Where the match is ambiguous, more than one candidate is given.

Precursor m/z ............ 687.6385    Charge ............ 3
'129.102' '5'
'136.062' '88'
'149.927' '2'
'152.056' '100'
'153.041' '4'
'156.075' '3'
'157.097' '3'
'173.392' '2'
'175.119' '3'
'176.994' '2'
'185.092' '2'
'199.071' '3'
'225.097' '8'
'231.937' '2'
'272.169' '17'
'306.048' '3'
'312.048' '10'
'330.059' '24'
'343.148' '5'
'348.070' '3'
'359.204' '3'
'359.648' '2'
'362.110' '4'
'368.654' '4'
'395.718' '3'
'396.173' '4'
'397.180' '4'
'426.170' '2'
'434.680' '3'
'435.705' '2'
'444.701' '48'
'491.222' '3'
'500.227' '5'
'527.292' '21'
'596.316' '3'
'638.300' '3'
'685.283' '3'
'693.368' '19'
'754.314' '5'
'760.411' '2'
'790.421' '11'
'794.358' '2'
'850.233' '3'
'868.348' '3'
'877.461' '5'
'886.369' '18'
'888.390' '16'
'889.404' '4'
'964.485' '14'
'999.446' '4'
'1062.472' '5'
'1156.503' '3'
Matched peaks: 175.12 = y1 +R | 272.17 = y2 +P | 359.20 = y3 +S | 527.29 = y5 +PA | 396.17 = y7 2+ +PS[+79.9663] | 888.39 = y8 +P | 444.70 = y8 2+ | 1062.47 = y10 +SS | 225.10 = b2 +HS | 397.18 = b4 +TA | 685.28 = b7 +SNS | 343.15 = b7 2+ | 886.37 = b9 +SN | 999.45 = b10 +L | 500.23 = b10 2+ | 596.32 = y6-H3PO4 | 693.37 = y7-H3PO4 | 790.42 = y8-H3PO4 | 395.72 = y8-H3PO4 2+ | 877.46 = y9-H3PO4 | 964.49 = y10-H3PO4 | 754.31 = b8-H2O | 868.35 = b9-H2O | 434.68 = b9-H2O 2+ | 491.22 = b10-H2O 2+ | 157.10 = int SP-CO | 185.09 = int SP | 362.11 = int PPS[+79.9663]
Best match: HSTASNSSNLSSPPS[+79.9663]PASPR [99%]
Modified residues: phosphorylation on S15
Molecular formula: C80H130N27O35P
Calculated mass: 2059.8960 Da
Taxon: Homo sapiens

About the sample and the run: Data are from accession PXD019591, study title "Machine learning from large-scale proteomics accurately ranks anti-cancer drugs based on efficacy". Sample from Homo sapiens. Sample details: material: cancer cell line. Protein cleavage by trypsin. Fragment spectra were generated by HCD and measured on Q Exactive Plus.